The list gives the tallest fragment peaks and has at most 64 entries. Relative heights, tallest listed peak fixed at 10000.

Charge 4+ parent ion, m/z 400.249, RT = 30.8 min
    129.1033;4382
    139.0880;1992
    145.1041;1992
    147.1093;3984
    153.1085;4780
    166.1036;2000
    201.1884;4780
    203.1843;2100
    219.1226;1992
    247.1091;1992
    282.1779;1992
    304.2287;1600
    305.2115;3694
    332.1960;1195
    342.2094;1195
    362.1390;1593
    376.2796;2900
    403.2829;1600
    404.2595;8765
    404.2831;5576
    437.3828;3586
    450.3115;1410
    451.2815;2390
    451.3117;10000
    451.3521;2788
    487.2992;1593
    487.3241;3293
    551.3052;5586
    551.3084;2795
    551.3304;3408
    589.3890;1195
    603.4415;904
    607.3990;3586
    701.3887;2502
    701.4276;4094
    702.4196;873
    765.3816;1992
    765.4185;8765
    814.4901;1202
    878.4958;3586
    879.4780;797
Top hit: (+304.21)-VM(+15.99)VDLIGVK(+304.21)
Conf.: 99%
Molecular formula: C58[13C]14H128N16[15N]2O19S | Monoisotopic mass: 1596.9734 Da | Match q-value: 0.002 | Source protein: 3-hexulose-6-phosphate synthase (TEU_06790, A0A097QU95) | Protein positions: 107-115 | Neutral mass: 1596.967 Da | Residues the ladder does not order: V3-D4, G7-V8
Marked peaks:
305.21: intact tag
362.14: internal M(+15.99)VD
376.28: a1
404.28: b1
451.31: y1
551.31: b2
589.39: y3-H2O
607.40: y3
765.42: b4
814.49: b5-CH4SO
878.50: b5

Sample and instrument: Organism of origin: Thermococcus eurythermalis. The sample: strain: A501; material: cells; medium: Thermococcales rich medium; time: mid-exponential phase; mixed conditions: pH 4, pH 7 (control), pH 9; genome: CP008887-CP008888. Cleavage enzyme: trypsin. Spectra from TripleTOF 5600.